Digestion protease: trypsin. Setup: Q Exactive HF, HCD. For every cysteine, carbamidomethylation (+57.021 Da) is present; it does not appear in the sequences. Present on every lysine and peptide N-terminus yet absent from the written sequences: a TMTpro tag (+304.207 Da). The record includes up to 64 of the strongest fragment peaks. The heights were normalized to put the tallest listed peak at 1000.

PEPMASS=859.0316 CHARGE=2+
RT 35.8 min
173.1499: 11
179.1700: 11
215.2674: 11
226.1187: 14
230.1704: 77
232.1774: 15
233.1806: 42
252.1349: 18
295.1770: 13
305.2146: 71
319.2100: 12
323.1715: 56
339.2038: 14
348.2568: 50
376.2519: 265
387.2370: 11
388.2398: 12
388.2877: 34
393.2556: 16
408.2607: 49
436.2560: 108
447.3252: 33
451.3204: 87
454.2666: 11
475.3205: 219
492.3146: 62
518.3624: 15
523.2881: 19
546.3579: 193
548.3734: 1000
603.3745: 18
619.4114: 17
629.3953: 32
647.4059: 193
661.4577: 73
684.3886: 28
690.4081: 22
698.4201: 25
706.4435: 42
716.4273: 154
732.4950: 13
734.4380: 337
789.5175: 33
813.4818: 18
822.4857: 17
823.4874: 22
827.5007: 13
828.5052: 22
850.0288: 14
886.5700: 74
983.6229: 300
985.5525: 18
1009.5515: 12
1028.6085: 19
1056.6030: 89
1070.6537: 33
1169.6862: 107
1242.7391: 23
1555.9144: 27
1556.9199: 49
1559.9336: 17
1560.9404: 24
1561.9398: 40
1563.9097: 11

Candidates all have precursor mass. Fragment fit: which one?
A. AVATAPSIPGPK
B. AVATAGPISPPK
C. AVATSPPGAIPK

Result: C, AVATSPPGAIPK.

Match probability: 99%
Ion assignments:
* 226.1187 = PGA internal
* 252.1349 = PPG internal
* 305.2146 = whole tag
* 323.1715 = PPGA internal
* 339.2038 = PGAI internal
* 348.2568 = a1
* 376.2519 = b1
* 436.2560 = PPGAI internal
* 447.3252 = a2
* 451.3204 = y1
* 475.3205 = b2
* 492.3146 = y7^2
* 518.3624 = a3
* 546.3579 = b3
* 548.3734 = y2
* 619.4114 = a4
* 629.3953 = b4-H2O
* 647.4059 = b4
* 661.4577 = y3
* 706.4435 = a5
* 716.4273 = b5-H2O
* 732.4950 = y4
* 734.4380 = b5
* 789.5175 = y5
* 813.4818 = b6-H2O
* 850.0288 = parent-H2O^2
* 886.5700 = y6
* 983.6229 = y7
* 1028.6085 = a9
* 1056.6030 = b9
* 1070.6537 = y8
* 1169.6862 = b10
* 1242.7391 = y10